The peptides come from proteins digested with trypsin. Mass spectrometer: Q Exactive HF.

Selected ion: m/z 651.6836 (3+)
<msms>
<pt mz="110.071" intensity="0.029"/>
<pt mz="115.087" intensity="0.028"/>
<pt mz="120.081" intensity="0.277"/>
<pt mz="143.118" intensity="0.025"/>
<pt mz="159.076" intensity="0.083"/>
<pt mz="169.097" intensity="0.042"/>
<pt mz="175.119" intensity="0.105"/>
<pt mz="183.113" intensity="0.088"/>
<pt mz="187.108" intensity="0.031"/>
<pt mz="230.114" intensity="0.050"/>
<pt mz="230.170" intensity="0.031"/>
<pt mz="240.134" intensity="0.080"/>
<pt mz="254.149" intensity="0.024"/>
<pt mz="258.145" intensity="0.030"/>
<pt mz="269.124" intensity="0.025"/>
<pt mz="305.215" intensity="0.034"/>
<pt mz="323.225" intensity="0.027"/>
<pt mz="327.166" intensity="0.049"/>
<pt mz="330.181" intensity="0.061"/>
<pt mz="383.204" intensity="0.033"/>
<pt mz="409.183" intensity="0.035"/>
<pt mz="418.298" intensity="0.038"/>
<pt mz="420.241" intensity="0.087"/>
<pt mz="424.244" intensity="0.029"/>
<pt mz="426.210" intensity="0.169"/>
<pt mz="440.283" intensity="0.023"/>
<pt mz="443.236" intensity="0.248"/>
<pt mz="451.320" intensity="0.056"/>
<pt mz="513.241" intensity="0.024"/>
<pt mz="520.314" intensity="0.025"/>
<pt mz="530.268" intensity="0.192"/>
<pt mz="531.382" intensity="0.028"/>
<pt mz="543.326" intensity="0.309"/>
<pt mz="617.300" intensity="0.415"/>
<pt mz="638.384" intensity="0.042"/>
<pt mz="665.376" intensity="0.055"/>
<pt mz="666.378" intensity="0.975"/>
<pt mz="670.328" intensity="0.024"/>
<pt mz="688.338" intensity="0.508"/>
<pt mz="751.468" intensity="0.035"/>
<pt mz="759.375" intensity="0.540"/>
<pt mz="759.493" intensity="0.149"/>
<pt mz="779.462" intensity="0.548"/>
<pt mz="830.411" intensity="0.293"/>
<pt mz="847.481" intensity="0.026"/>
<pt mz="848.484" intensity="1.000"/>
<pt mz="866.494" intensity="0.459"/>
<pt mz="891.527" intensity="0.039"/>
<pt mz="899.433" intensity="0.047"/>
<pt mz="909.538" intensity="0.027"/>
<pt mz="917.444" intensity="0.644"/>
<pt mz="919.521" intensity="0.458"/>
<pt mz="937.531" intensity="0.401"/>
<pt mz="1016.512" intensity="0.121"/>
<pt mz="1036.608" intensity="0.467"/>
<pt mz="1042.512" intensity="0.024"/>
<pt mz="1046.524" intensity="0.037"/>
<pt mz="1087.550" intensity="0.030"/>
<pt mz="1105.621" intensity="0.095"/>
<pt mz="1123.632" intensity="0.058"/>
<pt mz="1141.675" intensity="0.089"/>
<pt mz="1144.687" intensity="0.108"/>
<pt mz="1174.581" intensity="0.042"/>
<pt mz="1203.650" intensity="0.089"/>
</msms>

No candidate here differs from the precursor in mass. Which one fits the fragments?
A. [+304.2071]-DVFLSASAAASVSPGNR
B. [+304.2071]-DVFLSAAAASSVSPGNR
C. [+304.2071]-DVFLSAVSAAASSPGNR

C, sequence [+304.2071]-DVFLSAVSAAASSPGNR. The b and y ion matches total 11 for A, 11 for B and 18 for C.

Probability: 0.99
Matched peaks:
- F immonium, 120.081
- internal SA, 159.076
- internal VS-H2O, 169.097
- y(1), 175.119
- internal VS, 187.108
- internal SAA, 230.114
- internal SAV-H2O, 240.134
- internal SAV, 258.145
- internal PGN, 269.124
- whole tag, 305.215
- b(1), 420.241
- y(4)-NH3, 426.210
- y(4), 443.236
- y(5)-NH3, 513.241
- y(5), 530.268
- y(6), 617.300
- a(3), 638.384
- b(3), 666.378
- y(7)-H2O, 670.328
- y(7), 688.338
- a(4), 751.468
- y(8), 759.375
- b(4), 779.462
- y(9), 830.411
- b(5)-H2O, 848.484
- b(5), 866.494
- y(10)-H2O, 899.433
- a(6), 909.538
- y(10), 917.444
- b(6)-H2O, 919.521
- b(6), 937.531
- y(11), 1016.512
- b(7), 1036.608
- y(12), 1087.550
- b(8)-H2O, 1105.621
- b(8), 1123.632
- y(13), 1174.581